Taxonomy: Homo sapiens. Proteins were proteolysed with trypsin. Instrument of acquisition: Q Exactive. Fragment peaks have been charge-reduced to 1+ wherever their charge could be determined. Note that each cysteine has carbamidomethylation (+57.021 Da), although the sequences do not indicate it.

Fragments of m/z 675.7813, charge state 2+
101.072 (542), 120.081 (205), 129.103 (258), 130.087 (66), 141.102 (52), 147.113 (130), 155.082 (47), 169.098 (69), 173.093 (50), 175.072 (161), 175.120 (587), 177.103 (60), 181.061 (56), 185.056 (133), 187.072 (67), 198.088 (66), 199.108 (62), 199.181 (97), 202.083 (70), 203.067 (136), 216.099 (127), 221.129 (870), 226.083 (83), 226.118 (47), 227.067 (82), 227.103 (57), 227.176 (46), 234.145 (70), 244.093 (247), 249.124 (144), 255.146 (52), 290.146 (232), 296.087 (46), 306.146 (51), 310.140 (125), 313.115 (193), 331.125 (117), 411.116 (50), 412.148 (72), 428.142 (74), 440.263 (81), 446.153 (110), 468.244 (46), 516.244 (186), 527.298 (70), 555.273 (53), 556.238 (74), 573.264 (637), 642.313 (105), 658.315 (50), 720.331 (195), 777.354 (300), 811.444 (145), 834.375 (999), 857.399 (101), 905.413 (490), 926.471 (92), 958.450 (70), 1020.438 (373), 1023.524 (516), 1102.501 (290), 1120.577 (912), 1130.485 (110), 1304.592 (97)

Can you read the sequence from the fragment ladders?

The neutral mass calculated from the precursor m/z 675.7813 and charge 2+ is 1349.548 Da.

Take water plus a proton (19.018) as the start and read the y series from the C-terminus:
y1 175.120: +156.102 = R
y2 290.146: +115.026 = D
y4 516.244: +226.098 = a gap that could be E + P
y5 573.264: +57.020 = G
y6 720.331: +147.067 = F
y7 777.354: +57.023 = G
y8 834.375: +57.021 = G
y9 905.413: +71.038 = A
y10 1020.438: +115.025 = D
Last y ion to whole peptide (MH+): 330.12 = a gap (residues unknown)

b series, N-terminal end first, starting from the mass of a proton (1.007):
b2 203.067: +202.060 = a gap that could be A + M, or D + S
b3 331.125: +128.058 = Q
b4 446.153: +115.028 = D

The steps fix <202.060>QDAGGFG<226.098>DR, where a mass stands for residues that they leave open.

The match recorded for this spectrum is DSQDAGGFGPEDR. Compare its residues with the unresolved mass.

DS weighs 202.059, for the gap of 202.060.
PE weighs 226.095, for the gap of 226.098.
Calculated mass 1349.548 Da; observed 1349.548 Da.

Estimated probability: 99%
Fragment ions: 175.12 = y1 | 290.15 = y2 | 516.24 = y4 | 573.26 = y5 | 720.33 = y6 | 777.35 = y7 | 834.38 = y8 | 905.41 = y9 | 1020.44 = y10 | 203.07 = b2 | 331.13 = b3 | 446.15 = b4 | 556.24 = y5-17 | 1130.49 = y11-18 | 185.06 = b2-18 | 313.12 = b3-18 | 428.14 = b4-18 | 175.07 = a2 | 155.08 = int(GP) | 187.07 = int(DA) | 198.09 = int(SQ-18) | 199.11 = int(PE-28) | 216.10 = int(SQ) | 227.10 = int(PE) | 244.09 = int(QD) | 101.07 = imm. Q | 120.08 = imm. F